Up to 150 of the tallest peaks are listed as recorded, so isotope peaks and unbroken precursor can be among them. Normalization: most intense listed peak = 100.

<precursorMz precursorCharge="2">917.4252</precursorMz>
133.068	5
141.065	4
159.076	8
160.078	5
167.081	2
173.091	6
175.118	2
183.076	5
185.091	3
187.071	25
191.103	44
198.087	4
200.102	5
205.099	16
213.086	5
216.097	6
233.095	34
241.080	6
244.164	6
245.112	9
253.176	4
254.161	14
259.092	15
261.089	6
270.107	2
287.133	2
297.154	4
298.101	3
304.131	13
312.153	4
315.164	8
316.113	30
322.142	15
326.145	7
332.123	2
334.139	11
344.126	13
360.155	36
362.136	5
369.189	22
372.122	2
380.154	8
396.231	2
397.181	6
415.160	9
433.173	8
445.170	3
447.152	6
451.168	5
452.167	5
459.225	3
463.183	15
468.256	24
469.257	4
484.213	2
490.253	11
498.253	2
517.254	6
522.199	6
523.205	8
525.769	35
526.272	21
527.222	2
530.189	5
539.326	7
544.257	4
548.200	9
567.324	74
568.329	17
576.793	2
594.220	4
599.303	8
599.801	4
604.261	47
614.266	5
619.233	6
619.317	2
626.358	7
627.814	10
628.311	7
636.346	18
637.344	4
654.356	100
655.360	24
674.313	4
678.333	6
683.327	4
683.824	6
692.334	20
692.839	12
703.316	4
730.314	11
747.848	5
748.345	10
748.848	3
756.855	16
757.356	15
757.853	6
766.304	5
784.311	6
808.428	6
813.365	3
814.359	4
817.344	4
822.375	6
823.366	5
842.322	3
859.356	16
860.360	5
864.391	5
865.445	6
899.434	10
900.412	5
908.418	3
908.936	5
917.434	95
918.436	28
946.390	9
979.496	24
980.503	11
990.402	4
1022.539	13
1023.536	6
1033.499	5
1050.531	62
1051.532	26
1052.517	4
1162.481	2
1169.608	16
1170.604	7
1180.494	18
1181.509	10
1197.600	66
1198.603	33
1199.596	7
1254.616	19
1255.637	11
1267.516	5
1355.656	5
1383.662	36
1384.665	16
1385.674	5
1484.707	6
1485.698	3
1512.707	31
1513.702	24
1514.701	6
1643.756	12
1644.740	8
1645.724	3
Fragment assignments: internal-GE-CO at 159.076 | internal-SP-H2O at 167.081 | y2-H2O at 173.091 | internal-SP at 185.091 | internal-GE at 187.071 | y2 at 191.103 | internal-FG at 205.099 | internal-PD at 213.086 | internal-MT at 233.095 | internal-EE-H2O at 241.080 | b2 at 254.161 | internal-EE at 259.092 | internal-EM at 261.089 | internal-GEE-H2O at 298.101 | y3-H2O at 304.131 | internal-PDV at 312.153 | internal-GEE at 316.113 | y3 at 322.142 | internal-PGGN at 326.145 | internal-FGE at 334.139 | internal-EMT-H2O at 344.126 | internal-EMT at 362.136 | b3 at 369.189 | internal-PGGNA at 397.181 | y4-H2O at 433.173 | internal-GEEM at 447.152 | internal-FGEE at 463.183 | b4 at 468.256 | b4 M+1 at 469.257 | b10^2 at 490.253 | internal-PDVVS at 498.253 | b11-NH3^2 at 517.254 | b11^2 at 525.769 | b11^2 M+1 at 526.272 | a5 at 539.326 | b5 at 567.324 | b5 M+1 at 568.329 | b12^2 at 599.303 | b12^2 M+1 at 599.801 | y6-H2O at 619.233 | a6 at 626.358 | b13^2 at 627.814 | b13^2 M+1 at 628.311 | b6-H2O at 636.346 | b6-H2O M+1 at 637.344 | b6 at 654.356 | b6 M+1 at 655.360 | b14-H2O^2 at 683.327 | b14-NH3^2 at 683.824 | b14^2 at 692.334 | b14^2 M+1 at 692.839 | b15-H2O^2 at 747.848 | b15-NH3^2 at 748.345 | b15-NH3^2 M+1 at 748.848 | b15^2 at 756.855 | b15^2 M+1 at 757.356 | b15^2 M+2 at 757.853 | y7-H2O at 766.304 | y7 at 784.311 | b8 at 808.428 | b16-H2O^2 at 813.365 | b16^2 at 822.375 | b17-NH3^2 at 864.391 | b9 at 865.445 | parent-H2O^2 at 908.418 | b10 at 979.496 | b10 M+1 at 980.503 | a11 at 1022.539 | a11 M+1 at 1023.536 | b11-NH3 at 1033.499 | b11 at 1050.531 | b11 M+1 at 1051.532 | y12-H2O at 1162.481 | a12 at 1169.608 | a12 M+1 at 1170.604 | y12 at 1180.494 | b12 at 1197.600 | b12 M+1 at 1198.603 | b12 M+2 at 1199.596 | b13 at 1254.616 | y13 at 1267.516 | b14 at 1383.662 | b14 M+1 at 1384.665 | b14 M+2 at 1385.674 | a15 at 1484.707 | a15 M+1 at 1485.698 | b15 at 1512.707 | b15 M+1 at 1513.702 | b15 M+2 at 1514.701 | b16 at 1643.756
Proposed peptides:
1. RPDVVSPGGNAFGEEMTA: confident, 99%
Modified residues: none
Molecular formula: C77H120N22O28S
Theoretical neutral mass: 1832.8363 Da
Intensity explained: 73%
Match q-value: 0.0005
Precursor neutral mass: 1832.836 Da
Peptide ends: one end was not made by the enzyme
Order not shown by the fragments: R1-P2, P7-G8, T17-A18

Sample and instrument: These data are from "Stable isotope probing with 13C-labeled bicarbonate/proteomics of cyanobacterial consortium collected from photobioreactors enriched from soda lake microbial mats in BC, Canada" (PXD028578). Material from Phormidium sp. OSCR was analysed. Sample details: material: cell pellet; treatment: 13C-bicarbonate (2% 13C); setting: stirred photobioreactor, 16:8 h light:dark. Digestion enzyme: trypsin. Note that the data were acquired on Q Exactive with HCD fragmentation.